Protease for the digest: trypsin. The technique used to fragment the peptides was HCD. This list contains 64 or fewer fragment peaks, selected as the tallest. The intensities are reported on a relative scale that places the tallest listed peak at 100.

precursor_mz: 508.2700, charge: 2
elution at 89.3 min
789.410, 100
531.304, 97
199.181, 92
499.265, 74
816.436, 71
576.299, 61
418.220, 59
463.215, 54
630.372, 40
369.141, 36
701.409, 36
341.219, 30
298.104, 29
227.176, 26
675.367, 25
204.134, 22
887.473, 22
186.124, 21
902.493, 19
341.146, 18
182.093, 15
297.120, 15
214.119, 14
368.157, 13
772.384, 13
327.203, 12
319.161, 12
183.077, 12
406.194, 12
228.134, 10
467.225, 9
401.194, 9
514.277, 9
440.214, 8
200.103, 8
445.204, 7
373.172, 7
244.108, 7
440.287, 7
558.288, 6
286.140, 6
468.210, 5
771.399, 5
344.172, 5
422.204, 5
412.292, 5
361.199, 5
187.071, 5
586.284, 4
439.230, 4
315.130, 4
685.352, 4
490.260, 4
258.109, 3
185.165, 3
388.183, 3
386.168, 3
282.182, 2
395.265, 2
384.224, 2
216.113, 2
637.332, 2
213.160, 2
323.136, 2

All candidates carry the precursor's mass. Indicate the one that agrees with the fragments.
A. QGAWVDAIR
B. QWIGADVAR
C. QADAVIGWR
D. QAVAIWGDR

QADAVIGWR, choice C. b and y ions matched to peaks: 1 for A, 1 for B, 10 for C and 3 for D.

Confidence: secure
Assigned peaks: [(182.093, "b2-H2O"), (183.077, "b2-NH3"), (185.165, "VI-CO internal"), (187.071, "AD internal"), (200.103, "b2"), (213.160, "VI internal"), (216.113, "GW-CO internal"), (244.108, "GW internal"), (258.109, "ADA internal"), (286.140, "DAV internal"), (297.120, "b3-H2O"), (298.104, "b3-NH3"), (315.130, "b3"), (341.219, "AVIG internal"), (344.172, "y2-NH3"), (361.199, "y2"), (368.157, "b4-H2O"), (369.141, "b4-NH3"), (386.168, "b4"), (401.194, "y3-NH3"), (418.220, "y3"), (467.225, "b5-H2O"), (468.210, "b5-NH3"), (499.265, "p-H2O^2"), (514.277, "y4-NH3"), (531.304, "y4"), (630.372, "y5"), (637.332, "b7-H2O"), (701.409, "y6"), (816.436, "y7"), (887.473, "y8")]